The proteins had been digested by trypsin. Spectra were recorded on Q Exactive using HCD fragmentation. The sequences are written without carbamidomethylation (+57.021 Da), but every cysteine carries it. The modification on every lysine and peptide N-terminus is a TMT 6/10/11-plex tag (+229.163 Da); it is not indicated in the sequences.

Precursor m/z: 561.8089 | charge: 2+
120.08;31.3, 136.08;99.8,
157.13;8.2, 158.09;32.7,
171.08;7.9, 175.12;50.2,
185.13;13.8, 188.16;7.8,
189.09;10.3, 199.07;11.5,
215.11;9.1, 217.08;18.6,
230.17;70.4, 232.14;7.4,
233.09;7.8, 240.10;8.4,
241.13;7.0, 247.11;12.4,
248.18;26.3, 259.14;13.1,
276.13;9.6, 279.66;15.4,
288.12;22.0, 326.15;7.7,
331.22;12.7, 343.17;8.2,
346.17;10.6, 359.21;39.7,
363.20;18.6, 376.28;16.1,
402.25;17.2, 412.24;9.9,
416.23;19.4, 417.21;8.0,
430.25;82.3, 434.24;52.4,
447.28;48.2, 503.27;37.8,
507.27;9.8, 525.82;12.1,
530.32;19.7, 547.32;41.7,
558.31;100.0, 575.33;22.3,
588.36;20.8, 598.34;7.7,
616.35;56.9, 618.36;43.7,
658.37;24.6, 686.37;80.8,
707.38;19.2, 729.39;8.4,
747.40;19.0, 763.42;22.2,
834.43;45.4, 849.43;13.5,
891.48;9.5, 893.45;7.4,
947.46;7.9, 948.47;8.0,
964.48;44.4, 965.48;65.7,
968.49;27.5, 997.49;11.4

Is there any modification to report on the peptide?
No, nothing to report.

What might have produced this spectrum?
GESLFQGR
Chance of being right: 99%

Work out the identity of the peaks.
imm F 120.08
y1-17 158.09
y1 175.12
y2-17 215.11
cleaved tag 230.17
y2 232.14
y3-17 343.17
b2 416.23
b3 503.27
y4 507.27
a4 588.36
b4-18 598.34
b4 616.35
y6 707.38
b5 763.42
b6 891.48

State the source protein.
Tumor-associated calcium signal transducer 2 (TACSTD2, P09758), residues 232 to 239.

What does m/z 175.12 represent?
mz=175.12; ion=y1; description=the last residue (R), charge 1+

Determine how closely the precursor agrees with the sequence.
Against the calculated m/z of 561.8089, the error is 0.0 ppm.

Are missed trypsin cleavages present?
It has none.